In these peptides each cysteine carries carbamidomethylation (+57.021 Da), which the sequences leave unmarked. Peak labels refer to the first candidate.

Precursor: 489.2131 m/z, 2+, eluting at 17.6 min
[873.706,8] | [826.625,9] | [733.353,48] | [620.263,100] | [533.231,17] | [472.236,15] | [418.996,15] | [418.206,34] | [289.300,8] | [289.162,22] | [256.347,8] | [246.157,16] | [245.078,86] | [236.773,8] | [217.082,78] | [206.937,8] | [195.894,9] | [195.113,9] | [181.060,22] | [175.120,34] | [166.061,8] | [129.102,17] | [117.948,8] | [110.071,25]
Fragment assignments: [(175.120, "y1 +R"), (289.162, "y2 +N"), (418.206, "y3 +E"), (533.231, "y4 +D"), (620.263, "y5 +S"), (733.353, "y6 +I"), (245.078, "b2 +DE"), (217.082, "a2")]
Candidate: DEISDENR (99%)
PTMs: none
Formula: C37H60N12O19
Theoretical neutral mass: 976.4098 Da
Error: +1.9 ppm
Matched intensity: 68%
Cleavages seen: 6 of 7
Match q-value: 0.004
Source protein: CD166 antigen (ALCAM, Q13740)
Organism: Homo sapiens
Neutral mass: 976.412 Da
Order not shown by the fragments: D1-E2

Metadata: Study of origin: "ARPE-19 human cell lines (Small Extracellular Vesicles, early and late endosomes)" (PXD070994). The sample analysed here came from Homo sapiens. Sample details: strain: ARPE-19; material: late endosomes; genotype: wild type. Protease: trypsin. The mass spectrometer used for acquisition was Q Exactive HF.